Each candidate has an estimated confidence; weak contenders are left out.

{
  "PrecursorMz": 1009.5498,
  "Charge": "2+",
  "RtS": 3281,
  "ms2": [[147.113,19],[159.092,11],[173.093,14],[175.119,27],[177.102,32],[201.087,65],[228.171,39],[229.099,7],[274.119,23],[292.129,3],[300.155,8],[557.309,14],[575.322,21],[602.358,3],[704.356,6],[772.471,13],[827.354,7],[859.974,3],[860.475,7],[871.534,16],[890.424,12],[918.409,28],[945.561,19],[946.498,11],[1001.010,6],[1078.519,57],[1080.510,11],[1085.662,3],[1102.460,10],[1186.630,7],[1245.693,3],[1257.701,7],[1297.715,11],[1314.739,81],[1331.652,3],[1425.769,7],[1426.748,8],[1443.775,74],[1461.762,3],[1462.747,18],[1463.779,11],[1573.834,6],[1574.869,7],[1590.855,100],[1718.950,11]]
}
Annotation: y13 at 1590.855; y11 at 1314.739; y12 at 1443.775; b2 at 201.087; internal VK at 228.171; b5 at 575.322; y1 at 147.113; y7 at 871.534; a2 at 173.093; b5-H2O at 557.309; y6 at 772.471; y11-NH3 at 1297.715; y14 at 1718.950; y12-NH3 at 1426.748; b3 at 300.155; y12-H2O at 1425.769; y10 at 1257.701; b6 at 704.356; y13-NH3 at 1573.834; y14^2 at 859.974; y9 at 1085.662
Candidates:
* AEVKFEGD[+57.0215]TLVNRIELK	probable
Mods: carbamidomethylation on D8 | Chemical formula: C89H148N24O29 | Mass error: +0.3 ppm | Intensity explained: 62% | Bond coverage: 10 of 16 | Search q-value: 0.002 | From protein: Green fluorescent protein (GFP, P42212) | Location: 110-126 | Taxon: Aequorea victoria | Measured neutral mass: 2017.085 Da

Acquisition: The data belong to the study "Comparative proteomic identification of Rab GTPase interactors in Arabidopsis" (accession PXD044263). Sample from Arabidopsis thaliana. The sample: strain: Col-0; material: roots; treatment: naphthyl acetic acid; dose: 5 µM; time: 3 days after treatment (17 days growth); medium: 0.3x Murashige and Skoog, 1% sucrose, liquid; extract: anti-GFP co-immunoprecipitation of crosslinked microsomes. The digest was prepared with trypsin. Instrument of acquisition: Q Exactive.